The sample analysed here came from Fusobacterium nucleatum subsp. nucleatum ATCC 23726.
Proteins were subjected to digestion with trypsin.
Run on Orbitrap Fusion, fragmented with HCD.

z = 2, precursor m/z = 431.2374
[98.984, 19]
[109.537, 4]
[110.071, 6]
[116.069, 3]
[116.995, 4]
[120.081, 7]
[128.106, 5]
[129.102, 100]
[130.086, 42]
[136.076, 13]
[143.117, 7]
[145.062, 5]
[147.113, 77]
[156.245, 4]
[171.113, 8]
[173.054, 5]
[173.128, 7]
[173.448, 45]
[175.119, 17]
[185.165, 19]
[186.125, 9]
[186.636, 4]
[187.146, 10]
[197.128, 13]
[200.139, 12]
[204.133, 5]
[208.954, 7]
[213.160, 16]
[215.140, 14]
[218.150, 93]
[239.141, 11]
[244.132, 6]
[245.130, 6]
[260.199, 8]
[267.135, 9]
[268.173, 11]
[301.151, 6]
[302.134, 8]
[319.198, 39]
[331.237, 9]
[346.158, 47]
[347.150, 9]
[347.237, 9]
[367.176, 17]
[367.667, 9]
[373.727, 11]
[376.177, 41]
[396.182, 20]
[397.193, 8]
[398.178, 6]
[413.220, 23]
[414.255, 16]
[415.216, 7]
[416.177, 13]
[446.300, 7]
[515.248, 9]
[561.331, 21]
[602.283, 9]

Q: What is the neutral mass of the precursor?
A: The expression (m/z − 1.00728) × 2 evaluates to 860.460 Da.

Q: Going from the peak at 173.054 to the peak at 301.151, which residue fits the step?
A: The gap comes to 128.097. The residue that fits is lysine (K), residue mass 128.095.

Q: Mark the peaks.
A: 147.113 y1 +K | 260.199 y2 +I | 347.237 y3 +S | 446.300 y4 +V | 561.331 y5 +D | 373.727 y7++ +GK | 173.054 b2 +DG | 301.151 b3 +K | 416.177 b4 +D | 515.248 b5 +V | 602.283 b6 +S | 129.102 y1-H2O | 130.086 y1-NH3 | 215.140 y4-NH3++ | 145.062 a2

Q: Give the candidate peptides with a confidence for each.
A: DGKDVSIK
Chance of being right: 99%